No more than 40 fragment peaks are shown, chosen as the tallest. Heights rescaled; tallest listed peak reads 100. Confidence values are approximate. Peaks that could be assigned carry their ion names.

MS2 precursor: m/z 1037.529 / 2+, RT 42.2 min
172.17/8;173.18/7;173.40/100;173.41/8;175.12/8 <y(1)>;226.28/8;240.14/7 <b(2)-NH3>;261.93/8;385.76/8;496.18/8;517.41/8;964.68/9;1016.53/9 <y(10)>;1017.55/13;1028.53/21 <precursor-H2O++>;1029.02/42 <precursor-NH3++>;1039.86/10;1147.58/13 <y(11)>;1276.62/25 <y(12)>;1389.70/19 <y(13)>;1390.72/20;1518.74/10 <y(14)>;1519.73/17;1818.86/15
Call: QKDALEIEMLELAASAADR
Confidence: 90%
Modifications: none
Monoisotopic mass: 2073.0412 Da
Explained intensity: 39%
Backbone bonds with an ion: 6 of 18
Precursor neutral mass: 2073.043 Da
Stretches of unproven order: Q1-L5, L10-D18

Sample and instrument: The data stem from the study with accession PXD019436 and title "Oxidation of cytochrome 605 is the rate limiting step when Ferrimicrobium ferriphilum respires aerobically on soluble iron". Sample organism: Ferrimicrobium acidiphilum DSM 19497. The digestion used trypsin. Spectra were recorded on Orbitrap Fusion using HCD fragmentation.